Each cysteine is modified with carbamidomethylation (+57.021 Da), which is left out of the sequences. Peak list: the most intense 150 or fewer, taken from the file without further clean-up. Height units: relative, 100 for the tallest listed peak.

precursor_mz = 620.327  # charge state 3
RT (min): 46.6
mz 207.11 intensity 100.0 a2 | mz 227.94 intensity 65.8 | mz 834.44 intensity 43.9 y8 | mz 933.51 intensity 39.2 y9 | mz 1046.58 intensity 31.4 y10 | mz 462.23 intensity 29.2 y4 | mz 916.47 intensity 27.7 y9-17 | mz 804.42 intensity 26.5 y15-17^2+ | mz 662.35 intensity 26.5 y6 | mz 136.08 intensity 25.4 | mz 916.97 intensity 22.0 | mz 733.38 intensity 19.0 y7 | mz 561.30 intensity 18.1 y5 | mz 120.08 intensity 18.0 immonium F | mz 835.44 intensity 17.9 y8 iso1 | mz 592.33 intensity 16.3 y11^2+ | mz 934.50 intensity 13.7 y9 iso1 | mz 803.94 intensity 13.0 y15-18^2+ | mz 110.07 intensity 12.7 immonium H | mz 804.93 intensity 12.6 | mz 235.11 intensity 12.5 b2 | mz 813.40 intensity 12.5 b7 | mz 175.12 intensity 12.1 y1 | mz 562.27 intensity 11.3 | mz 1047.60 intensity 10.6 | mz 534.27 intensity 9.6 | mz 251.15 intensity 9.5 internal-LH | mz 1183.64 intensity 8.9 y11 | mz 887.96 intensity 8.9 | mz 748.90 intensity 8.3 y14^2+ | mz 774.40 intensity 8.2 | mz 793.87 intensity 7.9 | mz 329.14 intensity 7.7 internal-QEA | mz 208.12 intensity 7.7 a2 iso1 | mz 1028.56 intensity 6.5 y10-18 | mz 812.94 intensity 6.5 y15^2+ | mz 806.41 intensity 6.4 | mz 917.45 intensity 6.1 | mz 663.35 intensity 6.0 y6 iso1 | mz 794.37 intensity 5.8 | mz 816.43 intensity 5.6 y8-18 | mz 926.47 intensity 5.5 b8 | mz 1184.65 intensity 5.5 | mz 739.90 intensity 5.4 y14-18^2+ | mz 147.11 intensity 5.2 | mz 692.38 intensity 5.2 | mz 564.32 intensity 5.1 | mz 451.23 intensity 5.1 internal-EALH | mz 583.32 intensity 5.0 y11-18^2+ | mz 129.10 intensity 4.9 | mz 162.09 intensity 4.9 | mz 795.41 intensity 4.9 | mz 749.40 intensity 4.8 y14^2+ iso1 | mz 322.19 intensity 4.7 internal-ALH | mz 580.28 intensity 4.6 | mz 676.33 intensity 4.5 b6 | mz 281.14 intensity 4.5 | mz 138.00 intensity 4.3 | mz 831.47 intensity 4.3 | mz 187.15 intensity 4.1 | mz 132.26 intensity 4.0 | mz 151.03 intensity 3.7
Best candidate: SFQEALHLVTATVGTER 99%
Matched intensity: 69%
Bond coverage: 11 of 16
From protein: RIKEN cDNA 2900026A02 gene (2900026A02Rik, A0A1D5RLN6)
Position in protein: 25-41
Organism: Mus musculus
Order not fixed by the main ion series: S1-F2, E4-L6, G14-E16

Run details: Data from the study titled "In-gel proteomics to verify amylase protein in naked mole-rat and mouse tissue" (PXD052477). Species in the dataset: Mus musculus and Heterocephalus glaber. Sample conditions: extract: in-gel tryptic digest. Protease for the digest: trypsin. The fragmentation method was HCD, and the measurements were made on Orbitrap Exploris 480.